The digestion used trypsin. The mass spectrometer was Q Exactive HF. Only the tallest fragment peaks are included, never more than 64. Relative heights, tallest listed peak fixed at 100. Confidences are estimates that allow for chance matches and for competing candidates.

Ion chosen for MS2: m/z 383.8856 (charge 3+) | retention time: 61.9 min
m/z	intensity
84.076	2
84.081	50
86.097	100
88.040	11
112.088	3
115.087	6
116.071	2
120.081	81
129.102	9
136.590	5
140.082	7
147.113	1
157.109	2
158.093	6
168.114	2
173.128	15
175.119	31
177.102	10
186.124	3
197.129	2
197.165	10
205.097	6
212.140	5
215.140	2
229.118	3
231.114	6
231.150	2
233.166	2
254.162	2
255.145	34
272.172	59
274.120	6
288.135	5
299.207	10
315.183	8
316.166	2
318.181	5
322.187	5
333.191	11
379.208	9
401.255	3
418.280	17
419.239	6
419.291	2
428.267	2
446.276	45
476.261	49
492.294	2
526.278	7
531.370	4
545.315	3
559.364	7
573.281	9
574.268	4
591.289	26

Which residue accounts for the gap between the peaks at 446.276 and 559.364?
The separation is 113.088, consistent with leucine or isoleucine (L/I) at residue mass 113.084.

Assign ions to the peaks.
84.081 (immonium K-NH3) | 86.097 (immonium L/I) | 88.040 (immonium D) | 112.088 (immonium R-NH3) | 120.081 (immonium F) | 136.590 (y2^2) | 157.109 (y1-H2O) | 158.093 (y1-NH3) | 168.114 (b2-H2O) | 175.119 (y1) | 177.102 (int(GF-CO)) | 186.124 (b2) | 205.097 (int(GF)) | 229.118 (int(LD)) | 254.162 (y2-H2O) | 255.145 (y2-NH3) | 272.172 (y2) | 315.183 (b3-H2O) | 316.166 (b3-NH3) | 318.181 (int(GFL)) | 333.191 (b3) | 418.280 (a4) | 419.239 (y3) | 428.267 (b4-H2O) | 446.276 (b4) | 476.261 (y4) | 559.364 (b5) | 573.281 (y5-H2O) | 591.289 (y5)

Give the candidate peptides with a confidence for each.
KGFLLDGFPR
Certainty: secure

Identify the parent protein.
Adenylate kinase (DPMN_022635, A0A9D4NPM8), residues 90 to 99; number of other genes with the same peptide: 1.